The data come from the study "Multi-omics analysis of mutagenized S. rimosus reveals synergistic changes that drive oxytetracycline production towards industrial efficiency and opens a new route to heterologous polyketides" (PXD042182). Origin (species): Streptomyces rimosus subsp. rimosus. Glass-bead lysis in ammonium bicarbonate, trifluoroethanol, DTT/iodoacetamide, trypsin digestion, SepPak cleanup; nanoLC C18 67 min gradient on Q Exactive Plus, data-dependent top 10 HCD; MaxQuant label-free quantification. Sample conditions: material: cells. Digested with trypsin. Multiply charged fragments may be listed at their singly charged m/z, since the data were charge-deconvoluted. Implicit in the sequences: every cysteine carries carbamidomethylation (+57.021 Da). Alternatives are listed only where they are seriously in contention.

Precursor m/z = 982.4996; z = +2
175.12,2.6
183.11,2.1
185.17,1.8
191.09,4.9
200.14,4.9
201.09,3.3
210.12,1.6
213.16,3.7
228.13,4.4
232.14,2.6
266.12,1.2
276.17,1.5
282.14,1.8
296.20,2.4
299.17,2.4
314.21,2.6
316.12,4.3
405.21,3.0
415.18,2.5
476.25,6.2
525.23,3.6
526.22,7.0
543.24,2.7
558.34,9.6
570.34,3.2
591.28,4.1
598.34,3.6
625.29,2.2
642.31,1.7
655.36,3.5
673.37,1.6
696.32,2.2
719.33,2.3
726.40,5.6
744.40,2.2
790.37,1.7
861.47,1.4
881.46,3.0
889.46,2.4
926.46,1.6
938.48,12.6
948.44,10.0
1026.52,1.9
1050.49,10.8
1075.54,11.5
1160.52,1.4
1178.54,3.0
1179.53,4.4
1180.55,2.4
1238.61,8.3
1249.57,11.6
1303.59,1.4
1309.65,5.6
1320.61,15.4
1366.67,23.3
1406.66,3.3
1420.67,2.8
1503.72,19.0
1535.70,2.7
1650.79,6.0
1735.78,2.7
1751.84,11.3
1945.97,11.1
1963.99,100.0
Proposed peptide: IVTFHGAYHGHADNVLGR
Confidence in the match: confident
Other candidates: nothing close
Modifications: none | Chemical formula: C88H130N28O24 | Bond coverage: 14 of 17 | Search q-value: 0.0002 | Measured neutral mass: 1962.985 Da | Order not shown by the fragments: I1-V2, N14-L16
Peaks accounted for:
- 175.12: y1
- 232.14: y2
- 558.34: y5
- 673.37: y6
- 744.40: y7
- 881.46: y8
- 938.48: y9
- 1075.54: y10
- 1238.61: y11
- 1309.65: y12
- 1366.67: y13
- 1503.72: y14
- 1650.79: y15
- 1751.84: y16
- 213.16: b2
- 314.21: b3
- 598.34: b5
- 655.36: b6
- 726.40: b7
- 889.46: b8
- 1026.52: b9
- 1406.66: b13
- 296.20: b3-18
- 185.17: a2
- 570.34: a5
- 861.47: a8
- 1963.99: precursor
- 266.12: HGA internal